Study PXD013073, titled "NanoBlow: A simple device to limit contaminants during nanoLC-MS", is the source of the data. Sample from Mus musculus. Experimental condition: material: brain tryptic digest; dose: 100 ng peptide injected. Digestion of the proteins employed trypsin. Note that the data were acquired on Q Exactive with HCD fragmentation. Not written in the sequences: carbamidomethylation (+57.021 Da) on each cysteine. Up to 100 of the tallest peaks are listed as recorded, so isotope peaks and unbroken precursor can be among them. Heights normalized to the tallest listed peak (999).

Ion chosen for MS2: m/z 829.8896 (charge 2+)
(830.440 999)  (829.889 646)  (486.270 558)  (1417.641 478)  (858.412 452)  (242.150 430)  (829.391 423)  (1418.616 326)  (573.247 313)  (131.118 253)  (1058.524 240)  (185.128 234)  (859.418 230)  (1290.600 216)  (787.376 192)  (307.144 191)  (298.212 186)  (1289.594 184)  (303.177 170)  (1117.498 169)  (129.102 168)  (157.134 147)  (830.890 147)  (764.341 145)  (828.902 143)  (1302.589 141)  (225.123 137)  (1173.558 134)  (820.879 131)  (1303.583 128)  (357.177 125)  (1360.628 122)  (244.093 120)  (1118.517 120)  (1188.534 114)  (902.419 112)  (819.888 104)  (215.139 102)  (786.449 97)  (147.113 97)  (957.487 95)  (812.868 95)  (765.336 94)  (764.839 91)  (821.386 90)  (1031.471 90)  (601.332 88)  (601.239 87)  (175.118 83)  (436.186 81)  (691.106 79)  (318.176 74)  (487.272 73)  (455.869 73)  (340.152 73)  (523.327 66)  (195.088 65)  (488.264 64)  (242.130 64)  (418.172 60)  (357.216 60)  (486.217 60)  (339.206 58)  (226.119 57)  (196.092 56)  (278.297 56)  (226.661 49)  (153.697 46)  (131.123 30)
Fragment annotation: y1 at 147.113; y2 at 307.144; y3 at 436.186; y4 at 573.247; y6 at 787.376; y7 at 858.412; y8 at 957.487; y9 at 1058.524; y10 at 1173.558; y11 at 1302.589; y12 at 1417.641; b2 at 242.150; b3 at 357.177; b4 at 486.217; b5 at 601.239; y1-H2O at 129.102; y3-H2O at 418.172; y13-H2O++ at 764.341; b2-NH3 at 225.123; b3-NH3 at 340.152; p-H2O++ at 820.879; p++ at 829.889; internal-TL at 215.139; internal-QD at 244.093; y13-H2O++ isotope at 764.839; y13-H2O++ 2nd isotope at 765.336; p-H2O++ isotope at 821.386; y7 isotope at 859.418; y11 isotope at 1303.583
Match: LQDEDTVATLHECK, probability 99%
Modified residues: only the fixed ones | Formula: C68H111N19O27S | Monoisotopic mass: 1657.7618 Da | Error: +1.7 ppm | Cleavages seen: 11 of 13 | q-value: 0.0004 | Source protein: 2',3'-cyclic-nucleotide 3'-phosphodiesterase (Cnp, P16330) | Peptide ends: one end was not made by the enzyme